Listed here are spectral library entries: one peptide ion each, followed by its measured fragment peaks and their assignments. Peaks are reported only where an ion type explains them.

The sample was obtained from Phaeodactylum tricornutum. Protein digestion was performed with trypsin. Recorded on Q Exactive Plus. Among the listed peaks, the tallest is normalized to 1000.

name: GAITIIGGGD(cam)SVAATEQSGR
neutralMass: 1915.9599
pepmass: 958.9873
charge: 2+
peakList:
  143.117: 18  # int IG-CO
  158.092: 12  # y1-NH3
  171.112: 15  # int IG
  175.118: 66  # y1
  187.144: 79  # int IT-CO
  197.128: 92  # int IT-H2O
  215.139: 130  # int IT
  232.139: 17  # y2
  242.149: 115  # b3
  315.200: 18  # a4
  319.171: 51  # y3
  325.185: 500  # b4-H2O
  343.196: 278  # b4
  428.288: 76  # a5
  438.269: 385  # b5-H2O
  447.230: 81  # y4
  456.279: 136  # b5
  541.370: 14  # a6
  551.352: 32  # b6-H2O
  569.361: 13  # b6
  576.271: 72  # y5
  677.319: 104  # y6
  731.350: 16  # y15²⁺
  748.353: 137  # y7
  819.393: 227  # y8
  918.461: 61  # y9
  1005.491: 67  # y10
  1177.539: 77  # y11
  1234.561: 134  # y12
  1291.581: 286  # y13
  1330.594: 15  # y14-H2O
  1331.580: 28  # y14-NH3
  1348.604: 1000  # y14
  1443.671: 15  # y15-H2O
  1461.688: 557  # y15
  1574.775: 92  # y16
  1675.817: 35  # y17
Posterior probability: 90%

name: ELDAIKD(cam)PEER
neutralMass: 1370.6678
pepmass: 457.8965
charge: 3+
peakList:
  102.055: 351  # a1
  112.087: 103  # Imm-R-NH3
  158.091: 132  # y1-NH3
  175.118: 1000  # y1
  215.138: 594  # a2
  225.122: 286  # b2-H2O
  265.630: 96  # y4²⁺
  304.160: 502  # y2
  340.148: 285  # b3-H2O
  411.185: 117  # b4-H2O
  415.193: 90  # y3-H2O
  415.701: 343  # y6²⁺
  507.765: 89  # y8²⁺
  530.255: 856  # y4
  565.276: 164  # y9²⁺
  702.301: 786  # y5
  830.397: 492  # y6
Posterior probability: 90%

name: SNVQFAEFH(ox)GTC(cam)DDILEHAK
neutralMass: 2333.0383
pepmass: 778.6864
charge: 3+
peakList:
  174.087: 69  # a2
  185.055: 130  # b2-NH3
  191.117: 67  # int FA-CO
  201.086: 108  # int AE
  201.123: 60  # y2-NH3
  202.082: 1000  # b2
  209.103: 84  # int HA
  218.150: 106  # y2
  219.113: 68  # int FA
  228.134: 158  # int VQ
  276.134: 55  # int QF
  284.123: 52  # b3-NH3
  301.152: 223  # b3
  330.144: 58  # int FAE-H2O
  348.154: 82  # int FAE
  355.207: 252  # y3
  466.242: 44  # y4-H2O
  484.251: 170  # y4
  501.206: 49  # int AEFH(ox)
  597.334: 196  # y5
  710.419: 109  # y6
  825.444: 133  # y7
  835.366: 88  # y14-H2O²⁺
  940.468: 92  # y8
  953.425: 60  # y16²⁺
  1008.444: 48  # y17-H2O²⁺
  1008.947: 67  # y17-NH3²⁺
  1100.508: 92  # y9
  1258.573: 119  # y11
  1394.602: 82  # b12
  1411.630: 62  # y12
  1558.698: 55  # y13
Posterior probability: 90%